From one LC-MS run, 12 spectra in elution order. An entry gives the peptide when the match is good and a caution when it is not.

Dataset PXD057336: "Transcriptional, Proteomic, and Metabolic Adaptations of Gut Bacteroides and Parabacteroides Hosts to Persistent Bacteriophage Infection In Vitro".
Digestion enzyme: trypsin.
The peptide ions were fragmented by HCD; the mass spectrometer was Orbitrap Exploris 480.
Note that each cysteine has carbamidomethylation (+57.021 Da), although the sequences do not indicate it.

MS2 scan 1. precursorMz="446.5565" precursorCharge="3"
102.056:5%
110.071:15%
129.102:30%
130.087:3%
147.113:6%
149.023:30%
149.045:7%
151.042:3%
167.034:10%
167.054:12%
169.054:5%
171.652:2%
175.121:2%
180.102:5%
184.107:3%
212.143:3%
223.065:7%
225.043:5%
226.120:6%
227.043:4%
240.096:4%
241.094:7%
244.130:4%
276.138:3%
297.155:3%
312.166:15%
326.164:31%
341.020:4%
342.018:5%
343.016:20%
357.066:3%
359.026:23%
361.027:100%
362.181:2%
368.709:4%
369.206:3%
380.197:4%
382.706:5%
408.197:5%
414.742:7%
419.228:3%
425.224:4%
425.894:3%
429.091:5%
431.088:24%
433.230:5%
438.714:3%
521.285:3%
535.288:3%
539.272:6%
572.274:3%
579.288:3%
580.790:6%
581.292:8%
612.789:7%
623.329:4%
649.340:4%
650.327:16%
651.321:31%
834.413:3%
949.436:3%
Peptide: IM[Oxidation]KDGQNQM[Oxidation]LK
Confidence in the match: probable
Other contenders: n/a
What each peak is:
- y1, 147.113
- y4, 535.288
- y5, 649.340
- y7, 834.413
- y8, 949.436
- y9²⁺, 539.272
- y10²⁺, 612.789
- y1-H2O, 129.102
- y1-NH3, 130.087
- y10-CH4SO²⁺, 580.790
- parent-CH4SO³⁺, 425.224
- y10-CH4SO²⁺ M+1, 581.292

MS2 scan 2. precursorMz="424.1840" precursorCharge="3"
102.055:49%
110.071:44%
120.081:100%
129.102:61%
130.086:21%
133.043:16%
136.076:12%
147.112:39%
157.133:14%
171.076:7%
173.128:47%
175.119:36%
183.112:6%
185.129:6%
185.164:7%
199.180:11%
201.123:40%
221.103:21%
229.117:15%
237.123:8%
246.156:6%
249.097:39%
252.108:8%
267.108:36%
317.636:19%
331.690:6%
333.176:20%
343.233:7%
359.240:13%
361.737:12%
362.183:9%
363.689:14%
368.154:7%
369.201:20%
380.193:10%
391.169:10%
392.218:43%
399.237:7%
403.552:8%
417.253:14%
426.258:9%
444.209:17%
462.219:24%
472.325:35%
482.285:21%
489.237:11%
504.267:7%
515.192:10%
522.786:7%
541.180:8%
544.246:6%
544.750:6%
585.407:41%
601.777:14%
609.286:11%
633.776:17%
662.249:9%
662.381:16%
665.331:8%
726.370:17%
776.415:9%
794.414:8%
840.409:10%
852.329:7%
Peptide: TEHM[Oxidation]FFEGEK
Confidence in the match: secure
Other contenders: n/a
What each peak is:
- y1, 147.112
- y3, 333.176
- y4, 462.219
- y5, 609.286
- b3, 368.154
- b4, 515.192
- y1-H2O, 129.102
- y1-NH3, 130.086
- y4-H2O, 444.209
- imm. E, 102.055
- imm. H, 110.071
- imm. F, 120.081
Likely interfering peptide: VESLCEHNPM[Oxidation]LGHR (4+, m/z 424.45): y1 175.119, b2 229.117, y3 369.201, y4 482.285, y6 726.370, y7 840.409

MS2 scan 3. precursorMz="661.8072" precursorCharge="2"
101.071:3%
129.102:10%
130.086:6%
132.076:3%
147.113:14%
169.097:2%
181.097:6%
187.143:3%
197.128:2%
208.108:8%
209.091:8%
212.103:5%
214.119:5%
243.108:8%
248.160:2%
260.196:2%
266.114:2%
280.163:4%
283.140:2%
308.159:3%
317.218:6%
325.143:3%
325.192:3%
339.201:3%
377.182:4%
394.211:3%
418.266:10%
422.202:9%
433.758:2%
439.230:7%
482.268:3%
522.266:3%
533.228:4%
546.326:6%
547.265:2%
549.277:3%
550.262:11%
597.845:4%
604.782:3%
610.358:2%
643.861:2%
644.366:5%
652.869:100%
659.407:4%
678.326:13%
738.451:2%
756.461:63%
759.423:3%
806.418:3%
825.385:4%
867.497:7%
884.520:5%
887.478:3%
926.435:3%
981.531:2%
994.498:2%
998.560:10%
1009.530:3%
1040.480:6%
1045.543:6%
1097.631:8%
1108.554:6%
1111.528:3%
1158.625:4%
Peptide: NPANTFPYENR
Confidence in the match: probable
Other contenders: n/a
What each peak is:
- y5, 678.326
- y6, 825.385
- y7, 926.435
- y8, 1040.480
- y9, 1111.528
- y10²⁺, 604.782
- b2, 212.103
- b3, 283.140
- y9-H2O²⁺, 547.265
- b3-NH3, 266.114
Likely interfering peptide: QPVNQPLQTGLK (2+, m/z 661.87): y1 147.113, y2 260.196, y3 317.218, y4 418.266, b4 439.230, y5 546.326, y6 659.407, y7 756.461, y8 884.520, y9 998.560, y10 1097.631

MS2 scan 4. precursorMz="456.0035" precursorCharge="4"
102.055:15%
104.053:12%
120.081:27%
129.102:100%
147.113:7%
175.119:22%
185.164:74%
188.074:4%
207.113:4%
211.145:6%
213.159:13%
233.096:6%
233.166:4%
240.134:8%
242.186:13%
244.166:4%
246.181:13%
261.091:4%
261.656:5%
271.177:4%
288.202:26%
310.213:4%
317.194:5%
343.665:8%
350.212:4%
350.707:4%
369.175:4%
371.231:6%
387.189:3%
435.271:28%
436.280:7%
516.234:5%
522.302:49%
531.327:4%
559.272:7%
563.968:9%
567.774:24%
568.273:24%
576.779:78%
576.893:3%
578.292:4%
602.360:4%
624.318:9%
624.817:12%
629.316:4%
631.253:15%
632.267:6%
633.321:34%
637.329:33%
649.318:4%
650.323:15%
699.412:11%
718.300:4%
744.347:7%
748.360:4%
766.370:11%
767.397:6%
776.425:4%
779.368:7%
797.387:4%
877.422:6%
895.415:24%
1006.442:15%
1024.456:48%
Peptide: IGVLTDREHTPATIAAR
Confidence in the match: probable
Other contenders: n/a
What each peak is:
- y1, 175.119
- y3, 317.194
- y5, 531.327
- y6, 602.360
- y7, 699.412
- y7²⁺, 350.212
- y14²⁺, 776.425
- y14-H2O²⁺, 767.397
- b12-NH3²⁺, 637.329
- a3, 242.186
- imm. E, 102.055
Likely interfering peptide: VIKEEEDSFLR (3+, m/z 455.57): b2 213.159, y2 288.202, y3 435.271, y4 522.302, y6 766.370, y7 895.415, y8 1024.456

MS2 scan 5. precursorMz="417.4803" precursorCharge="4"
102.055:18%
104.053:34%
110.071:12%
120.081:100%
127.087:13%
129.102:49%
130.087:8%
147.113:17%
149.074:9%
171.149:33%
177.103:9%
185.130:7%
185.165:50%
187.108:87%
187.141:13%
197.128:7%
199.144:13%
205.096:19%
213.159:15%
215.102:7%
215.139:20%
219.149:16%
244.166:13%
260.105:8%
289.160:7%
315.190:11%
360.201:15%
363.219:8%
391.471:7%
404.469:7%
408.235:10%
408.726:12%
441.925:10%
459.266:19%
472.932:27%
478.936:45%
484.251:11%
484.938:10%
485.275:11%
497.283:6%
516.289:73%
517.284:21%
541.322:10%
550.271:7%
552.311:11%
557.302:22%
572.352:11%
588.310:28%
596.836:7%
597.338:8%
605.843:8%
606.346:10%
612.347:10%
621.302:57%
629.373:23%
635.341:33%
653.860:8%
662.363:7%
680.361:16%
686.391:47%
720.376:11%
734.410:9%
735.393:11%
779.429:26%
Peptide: DVELEKEVLKEAHK
Confidence in the match: secure
Other contenders: n/a
What each peak is:
- y1, 147.113
- y4, 484.251
- y5, 612.347
- y6²⁺, 363.219
- y9²⁺, 541.322
- y10²⁺, 605.843
- y11³⁺, 441.925
- y12³⁺, 484.938
- b2, 215.102
- y1-H2O, 129.102
- y1-NH3, 130.087
- y10-H2O²⁺, 596.836
- a2, 187.108
- imm. E, 102.055
- imm. H, 110.071
- y12³⁺ M+1, 485.275
- y10-H2O²⁺ M+1, 597.338
- y10²⁺ M+1, 606.346
Likely interfering peptide: FGLGVQGR (2+, m/z 417.23): b2 205.096, y3 360.201, y4 459.266, y5 516.289, y6 629.373, y7 686.391

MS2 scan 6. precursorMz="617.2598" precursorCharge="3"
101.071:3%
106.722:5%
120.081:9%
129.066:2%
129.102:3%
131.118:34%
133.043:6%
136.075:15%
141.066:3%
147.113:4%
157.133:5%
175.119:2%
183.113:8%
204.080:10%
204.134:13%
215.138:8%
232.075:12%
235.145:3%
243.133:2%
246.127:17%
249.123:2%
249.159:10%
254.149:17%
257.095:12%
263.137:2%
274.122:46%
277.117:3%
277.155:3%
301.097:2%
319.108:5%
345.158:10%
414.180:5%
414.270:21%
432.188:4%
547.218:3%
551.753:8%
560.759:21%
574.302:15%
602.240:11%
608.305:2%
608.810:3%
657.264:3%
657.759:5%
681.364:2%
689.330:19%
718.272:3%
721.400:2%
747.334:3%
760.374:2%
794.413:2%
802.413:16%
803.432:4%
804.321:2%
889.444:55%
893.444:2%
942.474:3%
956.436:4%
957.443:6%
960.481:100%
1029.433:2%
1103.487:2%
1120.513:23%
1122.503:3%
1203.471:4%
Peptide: EIFEQPDCIHDCMR
Confidence in the match: probable
Other contenders: n/a
What each peak is:
- y1, 175.119
- y5, 718.272
- y9, 1203.471
- y9²⁺, 602.240
- y12²⁺, 804.321
- b2, 243.133
- y10-H2O²⁺, 657.264
- y10-NH3²⁺, 657.759
- a2, 215.138
- imm. Q, 101.071
- imm. F, 120.081
- imm. C(cam), 133.043
Likely interfering peptide: ICASLDCPLGK (2+, m/z 617.30): y1 147.113, y2 204.134, b2 274.122, b3 345.158, y4 414.270, b4 432.188, y5 574.302, y6 689.330, y7 802.413, y8 889.444, y9 960.481, y10 1120.513

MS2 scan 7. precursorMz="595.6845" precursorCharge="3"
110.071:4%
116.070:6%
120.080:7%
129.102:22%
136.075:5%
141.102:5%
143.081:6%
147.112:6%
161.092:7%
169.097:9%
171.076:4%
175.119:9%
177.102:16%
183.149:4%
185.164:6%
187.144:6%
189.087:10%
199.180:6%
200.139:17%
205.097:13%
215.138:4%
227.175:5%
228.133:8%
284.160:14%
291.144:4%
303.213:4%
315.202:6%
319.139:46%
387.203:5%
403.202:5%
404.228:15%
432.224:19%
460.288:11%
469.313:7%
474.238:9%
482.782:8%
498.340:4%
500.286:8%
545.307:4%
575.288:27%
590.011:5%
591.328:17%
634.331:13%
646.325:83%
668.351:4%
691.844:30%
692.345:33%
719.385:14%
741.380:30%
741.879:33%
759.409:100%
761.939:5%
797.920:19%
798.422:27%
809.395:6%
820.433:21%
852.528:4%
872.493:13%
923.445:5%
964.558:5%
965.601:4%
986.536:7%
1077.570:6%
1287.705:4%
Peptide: KGLAKPIGSITQMATIR
Confidence in the match: probable
Other contenders: n/a
What each peak is:
- y1, 175.119
- y4, 460.288
- y5, 591.328
- y6, 719.385
- y7, 820.433
- y10, 1077.570
- y12, 1287.705
- b5, 498.340
- b9, 852.528
- b2-NH3, 169.097
- b3-H2O²⁺, 141.102
- parent-NH3³⁺, 590.011
Likely interfering peptide: GFNIIATANNR (2+, m/z 595.82): b2 205.097, b3 319.139, y3 403.202, b4 432.224, y4 474.238, b5 545.307, y5 575.288, y6 646.325, y7 759.409, y8 872.493, y9 986.536

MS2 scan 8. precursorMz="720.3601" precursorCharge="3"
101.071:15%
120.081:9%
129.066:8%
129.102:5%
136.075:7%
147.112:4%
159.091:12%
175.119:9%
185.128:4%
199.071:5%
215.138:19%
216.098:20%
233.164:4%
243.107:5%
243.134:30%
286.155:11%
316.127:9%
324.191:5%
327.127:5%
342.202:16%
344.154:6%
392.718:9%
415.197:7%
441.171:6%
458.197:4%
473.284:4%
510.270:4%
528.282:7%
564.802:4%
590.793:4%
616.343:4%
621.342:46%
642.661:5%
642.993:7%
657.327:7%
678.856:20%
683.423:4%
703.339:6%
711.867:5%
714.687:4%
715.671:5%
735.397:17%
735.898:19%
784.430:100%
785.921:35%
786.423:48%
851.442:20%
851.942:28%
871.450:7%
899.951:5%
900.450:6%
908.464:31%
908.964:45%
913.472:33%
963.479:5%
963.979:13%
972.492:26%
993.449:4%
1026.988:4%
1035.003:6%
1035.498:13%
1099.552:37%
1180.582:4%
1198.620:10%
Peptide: TNQNMTIDLRPICEIGQR
Confidence in the match: secure
Other contenders: n/a
What each peak is:
- y1, 175.119
- y4, 473.284
- y8, 972.492
- y9²⁺, 564.802
- y10²⁺, 621.342
- y11²⁺, 678.856
- y12²⁺, 735.397
- y13²⁺, 785.921
- y14²⁺, 851.442
- y15²⁺, 908.464
- b2, 216.098
- b3, 344.154
- b4, 458.197
- b15²⁺, 900.450
- y2-NH3, 286.155
- y15-NH3²⁺, 899.951
- y16-H2O²⁺, 963.479
- y16-NH3²⁺, 963.979
- b2-NH3, 199.071
- b3-NH3, 327.127
- b4-NH3, 441.171
- parent-NH3³⁺, 714.687
- imm. Q, 101.071
- y12²⁺ M+1, 735.898
- y13²⁺ M+1, 786.423
- y14²⁺ M+1, 851.942
- y15²⁺ M+1, 908.964
Likely interfering peptide: EIVWEPAGEGVVR (2+, m/z 720.88): b2 243.134, b3 342.202, b4 528.282, y6 616.343, b5 657.327, y8 784.430, y9 913.472, y10 1099.552, y11 1198.620

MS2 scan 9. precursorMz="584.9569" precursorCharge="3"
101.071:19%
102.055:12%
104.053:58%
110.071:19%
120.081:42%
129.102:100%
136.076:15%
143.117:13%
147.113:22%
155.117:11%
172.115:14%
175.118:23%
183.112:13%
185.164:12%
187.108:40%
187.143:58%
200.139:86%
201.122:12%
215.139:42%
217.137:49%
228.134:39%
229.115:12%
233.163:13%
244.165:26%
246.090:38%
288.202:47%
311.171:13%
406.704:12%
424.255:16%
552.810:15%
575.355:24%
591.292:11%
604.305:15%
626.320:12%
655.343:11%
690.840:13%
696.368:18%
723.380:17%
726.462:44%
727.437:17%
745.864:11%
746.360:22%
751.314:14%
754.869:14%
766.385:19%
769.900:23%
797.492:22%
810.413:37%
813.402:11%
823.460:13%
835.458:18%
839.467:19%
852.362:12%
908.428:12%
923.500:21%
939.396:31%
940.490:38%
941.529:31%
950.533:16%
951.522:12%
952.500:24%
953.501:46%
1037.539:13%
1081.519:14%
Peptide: MLQEAVDSLFDNSRK
Confidence in the match: probable
Other contenders: n/a
What each peak is:
- y1, 147.113
- y6, 766.385
- y9, 1081.519
- y11²⁺, 626.320
- y12²⁺, 690.840
- y13²⁺, 754.869
- y1-H2O, 129.102
- y13-H2O²⁺, 745.864
- y13-NH3²⁺, 746.360
- a2, 217.137
- imm. Q, 101.071
- imm. E, 102.055
- imm. M, 104.053
- imm. F, 120.081
Likely interfering peptide: MNISYNWLK (2+, m/z 584.80): b2 246.090, y5 723.380, y6 810.413, y7 923.500, y8 1037.539

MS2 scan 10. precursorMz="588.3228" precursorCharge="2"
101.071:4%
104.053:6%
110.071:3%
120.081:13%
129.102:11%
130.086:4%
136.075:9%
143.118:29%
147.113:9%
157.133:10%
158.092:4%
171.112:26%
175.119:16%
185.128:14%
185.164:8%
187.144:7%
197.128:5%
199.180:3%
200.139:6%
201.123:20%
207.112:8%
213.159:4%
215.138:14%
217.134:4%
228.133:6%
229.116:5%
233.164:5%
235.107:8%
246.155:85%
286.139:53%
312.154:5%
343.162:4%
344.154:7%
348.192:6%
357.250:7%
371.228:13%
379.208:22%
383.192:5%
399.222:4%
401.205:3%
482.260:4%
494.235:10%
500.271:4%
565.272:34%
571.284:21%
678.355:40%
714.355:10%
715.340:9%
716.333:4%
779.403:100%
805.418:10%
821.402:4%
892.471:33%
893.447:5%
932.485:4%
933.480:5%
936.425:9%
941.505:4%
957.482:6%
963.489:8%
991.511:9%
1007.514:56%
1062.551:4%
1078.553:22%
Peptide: LAVSADIDMLK
Confidence in the match: probable
Other contenders: n/a
What each peak is:
- y1, 147.113
- y7, 805.418
- y9, 991.511
- y10, 1062.551
- b2, 185.128
- b4, 371.228
- y1-H2O, 129.102
- y1-NH3, 130.086
- a2, 157.133
- imm. M, 104.053

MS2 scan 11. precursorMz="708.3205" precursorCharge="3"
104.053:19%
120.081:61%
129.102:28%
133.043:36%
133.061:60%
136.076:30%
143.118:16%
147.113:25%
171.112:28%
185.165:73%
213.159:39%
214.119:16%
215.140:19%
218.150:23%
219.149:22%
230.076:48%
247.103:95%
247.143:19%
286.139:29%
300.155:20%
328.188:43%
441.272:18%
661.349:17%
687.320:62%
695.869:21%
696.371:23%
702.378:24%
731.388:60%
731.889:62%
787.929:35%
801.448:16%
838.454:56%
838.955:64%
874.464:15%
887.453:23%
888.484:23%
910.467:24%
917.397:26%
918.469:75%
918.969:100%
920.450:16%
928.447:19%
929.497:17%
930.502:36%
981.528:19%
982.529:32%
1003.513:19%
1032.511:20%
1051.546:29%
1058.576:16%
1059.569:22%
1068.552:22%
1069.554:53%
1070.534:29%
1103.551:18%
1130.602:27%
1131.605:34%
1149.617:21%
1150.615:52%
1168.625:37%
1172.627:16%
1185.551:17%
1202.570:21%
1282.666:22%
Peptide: ITAEGQGVGDMFTEPDWNR
Confidence in the match: uncertain
Other contenders: n/a
What each peak is:
- y5, 687.320
- y7, 917.397
- b2, 215.140
- b10, 928.447
- imm. M, 104.053
- imm. F, 120.081

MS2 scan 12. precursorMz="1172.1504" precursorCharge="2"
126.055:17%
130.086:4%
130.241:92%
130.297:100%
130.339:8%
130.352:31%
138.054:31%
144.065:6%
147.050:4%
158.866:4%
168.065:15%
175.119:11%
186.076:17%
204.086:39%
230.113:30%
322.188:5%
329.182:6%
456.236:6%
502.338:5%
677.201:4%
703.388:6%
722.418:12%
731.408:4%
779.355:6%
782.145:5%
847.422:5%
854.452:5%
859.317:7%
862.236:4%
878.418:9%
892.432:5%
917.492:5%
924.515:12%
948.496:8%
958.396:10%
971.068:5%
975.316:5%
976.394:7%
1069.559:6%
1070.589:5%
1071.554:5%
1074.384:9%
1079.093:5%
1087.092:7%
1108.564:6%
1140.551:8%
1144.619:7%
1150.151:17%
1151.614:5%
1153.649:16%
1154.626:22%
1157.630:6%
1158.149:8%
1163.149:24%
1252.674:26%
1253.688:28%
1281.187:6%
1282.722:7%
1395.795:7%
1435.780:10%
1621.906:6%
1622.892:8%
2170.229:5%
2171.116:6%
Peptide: AVPVETIVETSRIPESIVTFR
Confidence in the match: probable
Other contenders: n/a
What each peak is:
- y1, 175.119
- y2, 322.188
- y6, 722.418
- y8, 948.496
- y12²⁺, 703.388
- y16²⁺, 924.515
- y19²⁺, 1087.092
- b12, 1282.722
- b13, 1395.795
- b15, 1621.906
- parent-H2O²⁺, 1163.149